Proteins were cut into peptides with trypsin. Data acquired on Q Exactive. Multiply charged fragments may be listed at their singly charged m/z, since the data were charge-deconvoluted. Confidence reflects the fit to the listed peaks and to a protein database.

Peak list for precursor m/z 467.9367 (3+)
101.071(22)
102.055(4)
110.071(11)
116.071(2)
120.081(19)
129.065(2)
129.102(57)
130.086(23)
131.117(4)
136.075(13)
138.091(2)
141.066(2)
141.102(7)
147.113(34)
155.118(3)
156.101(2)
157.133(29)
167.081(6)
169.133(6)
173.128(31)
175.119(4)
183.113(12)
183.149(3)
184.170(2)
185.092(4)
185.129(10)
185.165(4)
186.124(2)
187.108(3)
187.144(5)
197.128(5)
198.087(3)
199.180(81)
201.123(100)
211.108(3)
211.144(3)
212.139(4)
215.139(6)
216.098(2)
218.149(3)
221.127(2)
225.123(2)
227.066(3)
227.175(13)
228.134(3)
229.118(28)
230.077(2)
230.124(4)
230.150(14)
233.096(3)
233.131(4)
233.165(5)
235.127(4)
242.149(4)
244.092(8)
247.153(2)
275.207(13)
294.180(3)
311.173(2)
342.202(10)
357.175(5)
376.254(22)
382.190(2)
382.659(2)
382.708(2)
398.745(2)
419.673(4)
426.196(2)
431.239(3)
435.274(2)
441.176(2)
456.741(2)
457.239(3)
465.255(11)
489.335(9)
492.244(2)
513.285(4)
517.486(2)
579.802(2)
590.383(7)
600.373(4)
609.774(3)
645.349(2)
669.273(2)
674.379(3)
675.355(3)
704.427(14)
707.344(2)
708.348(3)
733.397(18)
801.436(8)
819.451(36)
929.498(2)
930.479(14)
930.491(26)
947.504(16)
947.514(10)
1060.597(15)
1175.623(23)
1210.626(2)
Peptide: IIDLQDNTITKK
Reliability: 0.99
PTMs: none; Error: +0.6 ppm; Bonds covered: 10 of 11; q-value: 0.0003; Neutral mass: 1400.788 Da
Ions assigned:
- 147.113: y1
- 275.207: y2
- 376.254: y3
- 489.335: y4
- 590.383: y5
- 704.427: y6
- 819.451: y7
- 947.514: y8
- 1060.597: y9
- 1175.623: y10
- 227.175: b2
- 342.202: b3
- 129.102: y1-18
- 130.086: y1-17
- 801.436: y7-18
- 929.498: y8-18
- 930.491: y8-17
- 465.255: y8-18(2+)
- 579.802: y10-17(2+)
- 199.180: a2
- 357.175: internal DLQ
- 101.071: imm(Q)